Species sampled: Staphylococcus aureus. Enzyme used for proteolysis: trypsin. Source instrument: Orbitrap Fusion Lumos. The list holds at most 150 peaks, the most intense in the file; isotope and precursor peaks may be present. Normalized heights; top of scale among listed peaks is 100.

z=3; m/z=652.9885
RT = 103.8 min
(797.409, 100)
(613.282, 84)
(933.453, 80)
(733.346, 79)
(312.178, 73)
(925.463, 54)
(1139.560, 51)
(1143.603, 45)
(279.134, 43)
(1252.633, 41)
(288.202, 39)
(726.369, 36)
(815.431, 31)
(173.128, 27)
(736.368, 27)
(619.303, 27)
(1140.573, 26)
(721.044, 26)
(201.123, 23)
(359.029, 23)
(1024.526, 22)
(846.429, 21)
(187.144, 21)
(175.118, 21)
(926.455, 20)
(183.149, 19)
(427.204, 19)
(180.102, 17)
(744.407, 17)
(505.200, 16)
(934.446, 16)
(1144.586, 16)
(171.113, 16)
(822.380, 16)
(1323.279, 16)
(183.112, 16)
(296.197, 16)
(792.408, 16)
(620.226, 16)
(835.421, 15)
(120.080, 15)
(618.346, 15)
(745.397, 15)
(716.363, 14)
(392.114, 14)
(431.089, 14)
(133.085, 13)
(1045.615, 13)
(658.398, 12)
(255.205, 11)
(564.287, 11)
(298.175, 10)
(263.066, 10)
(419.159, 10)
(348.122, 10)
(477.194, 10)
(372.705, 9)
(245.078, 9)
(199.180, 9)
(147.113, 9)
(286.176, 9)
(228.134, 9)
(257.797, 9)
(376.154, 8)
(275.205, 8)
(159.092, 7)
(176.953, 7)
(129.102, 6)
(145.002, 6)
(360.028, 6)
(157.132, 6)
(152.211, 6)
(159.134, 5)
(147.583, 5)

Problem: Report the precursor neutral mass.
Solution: Result 1955.944 Da; calc: (m/z − 1.00728) × 3.

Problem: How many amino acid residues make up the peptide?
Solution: Length: 16 residues.

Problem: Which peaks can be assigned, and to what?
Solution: 159.092 (immonium W), 173.128 (a_2), 175.118 (y_1), 183.112 (b_2-H2O), 201.123 (b_2), 296.197 (b_3-H2O), 312.178 (y_2), 376.154 (internal LM[Oxidation]D), 392.114 (internal M[Oxidation]DE), 427.204 (y_3), 613.282 (y_4), 726.369 (y_5), 797.409 (y_6), 822.380 (y_13++), 925.463 (y_7), 1024.526 (y_8), 1139.560 (y_9), 1140.573 (y_9 isotope), 1252.633 (y_10)

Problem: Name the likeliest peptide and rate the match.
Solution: VTLM[Oxidation]DEIDVQALWDHR, very strong